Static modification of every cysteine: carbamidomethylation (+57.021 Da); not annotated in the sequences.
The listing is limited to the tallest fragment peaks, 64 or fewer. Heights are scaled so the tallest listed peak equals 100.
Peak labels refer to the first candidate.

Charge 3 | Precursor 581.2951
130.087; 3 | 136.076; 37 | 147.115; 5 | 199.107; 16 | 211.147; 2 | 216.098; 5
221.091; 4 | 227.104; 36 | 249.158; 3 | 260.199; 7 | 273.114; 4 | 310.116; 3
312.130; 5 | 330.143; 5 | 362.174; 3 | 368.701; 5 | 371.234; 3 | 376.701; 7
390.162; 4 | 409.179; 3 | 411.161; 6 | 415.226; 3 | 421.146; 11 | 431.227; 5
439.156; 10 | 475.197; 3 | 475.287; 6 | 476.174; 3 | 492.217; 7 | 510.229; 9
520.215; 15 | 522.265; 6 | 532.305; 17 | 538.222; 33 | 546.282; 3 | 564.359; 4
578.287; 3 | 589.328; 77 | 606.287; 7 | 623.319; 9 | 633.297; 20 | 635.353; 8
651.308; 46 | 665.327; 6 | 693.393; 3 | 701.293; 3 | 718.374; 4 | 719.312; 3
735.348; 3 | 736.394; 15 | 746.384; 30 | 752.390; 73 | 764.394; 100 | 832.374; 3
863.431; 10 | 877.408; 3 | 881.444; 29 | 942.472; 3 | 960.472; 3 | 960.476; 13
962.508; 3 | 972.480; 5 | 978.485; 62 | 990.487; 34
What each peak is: 764.394 b7, 589.328 y6, 752.390 y7, 978.485 y9, 651.308 b6, 136.076 imm. Y, 227.104 internal PE, 990.487 b9, 538.222 b5, 746.384 b7-H2O, 881.444 y8, 633.297 b6-H2O, 532.305 y5, 199.107 internal PE-CO, 520.215 b5-H2O, 736.394 a7, 960.476 y9-H2O, 421.146 b4-H2O, 439.156 b4, 863.431 y8-H2O, 510.229 a5, 376.701 y7(2+), 260.199 y2, 475.287 y4, 411.161 a4, 147.115 y1, 431.227 b8(2+), 972.480 b9-H2O, 330.143 internal GGSQ, 216.098 internal SQ, 221.091 internal YG, 390.162 internal PEY, 371.234 y3-NH3, 310.116 internal GDH, 130.087 y1-NH3, 409.179 internal GDHV, 546.282 y10(2+)
Assignment: EGDHVLLPEYGGSQIK
Conf.: high
Modified residues: none | Molecular formula: C77H120N20O26 | Intensity explained: 87% | Protein's organism: Cicer arietinum | Precursor neutral mass: 1740.863 Da

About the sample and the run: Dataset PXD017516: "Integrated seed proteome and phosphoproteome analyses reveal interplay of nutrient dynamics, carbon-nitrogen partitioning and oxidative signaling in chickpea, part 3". Taxonomy: Cicer arietinum. Proteolysis: trypsin. The instrument used was TripleTOF 6600.